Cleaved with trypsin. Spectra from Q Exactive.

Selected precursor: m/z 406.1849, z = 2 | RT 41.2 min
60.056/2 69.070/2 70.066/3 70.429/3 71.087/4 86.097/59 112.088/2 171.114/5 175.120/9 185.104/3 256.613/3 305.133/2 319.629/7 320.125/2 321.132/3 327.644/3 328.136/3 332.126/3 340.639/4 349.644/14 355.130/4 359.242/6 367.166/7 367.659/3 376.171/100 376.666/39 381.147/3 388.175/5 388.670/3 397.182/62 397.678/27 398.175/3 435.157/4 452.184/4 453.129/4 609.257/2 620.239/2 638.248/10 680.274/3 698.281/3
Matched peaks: 175.120 y1, 359.242 y3, 256.613 y4 2+, 321.132 y5 2+, 698.281 y6, 349.644 y6 2+, 171.114 b2, 453.129 b4, 680.274 y6-H2O, 340.639 y6-H2O 2+, 397.182 parent-H2O 2+, 86.097 imm. L/I, 112.088 imm. R-NH3
Putative peptide: IGEDAIR and a calcium ion in place of two protons (+37.947 Da), position not fixed by the fragments
ID confidence: 90%
Neutral mass: 810.355 Da